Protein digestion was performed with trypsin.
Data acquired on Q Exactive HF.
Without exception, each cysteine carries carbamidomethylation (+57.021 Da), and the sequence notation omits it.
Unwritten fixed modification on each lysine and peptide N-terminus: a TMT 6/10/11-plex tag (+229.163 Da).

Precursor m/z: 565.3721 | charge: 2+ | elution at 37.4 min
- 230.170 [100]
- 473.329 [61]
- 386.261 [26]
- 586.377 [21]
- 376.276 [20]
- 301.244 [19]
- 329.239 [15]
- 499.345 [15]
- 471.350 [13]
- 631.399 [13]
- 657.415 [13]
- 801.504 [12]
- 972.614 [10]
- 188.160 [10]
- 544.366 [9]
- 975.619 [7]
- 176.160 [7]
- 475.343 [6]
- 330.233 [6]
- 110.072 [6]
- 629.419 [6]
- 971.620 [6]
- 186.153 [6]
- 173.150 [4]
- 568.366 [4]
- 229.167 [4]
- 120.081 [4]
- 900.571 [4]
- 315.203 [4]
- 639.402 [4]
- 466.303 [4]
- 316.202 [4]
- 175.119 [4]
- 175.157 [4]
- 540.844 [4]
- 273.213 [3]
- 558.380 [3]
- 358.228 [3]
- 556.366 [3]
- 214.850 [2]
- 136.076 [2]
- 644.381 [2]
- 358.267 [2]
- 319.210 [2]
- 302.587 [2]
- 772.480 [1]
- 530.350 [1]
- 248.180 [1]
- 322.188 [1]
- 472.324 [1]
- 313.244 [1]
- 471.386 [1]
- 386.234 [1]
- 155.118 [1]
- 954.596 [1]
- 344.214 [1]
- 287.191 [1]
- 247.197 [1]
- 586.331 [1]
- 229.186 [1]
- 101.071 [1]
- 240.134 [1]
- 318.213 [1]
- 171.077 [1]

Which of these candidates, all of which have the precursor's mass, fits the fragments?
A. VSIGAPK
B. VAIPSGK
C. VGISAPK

Option: C; peptide: VGISAPK.

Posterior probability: 0.99
What each peak is:
230.170  tag ion
301.244  a1
316.202  y4 2+
329.239  b1
358.267  a2
376.276  y1
386.261  b2
471.350  a3
473.329  y2
499.345  b3
544.366  y3
556.366  p-H2O 2+
558.380  a4
568.366  b4-H2O
586.377  b4
629.419  a5
631.399  y4
639.402  b5-H2O
657.415  b5
801.504  y6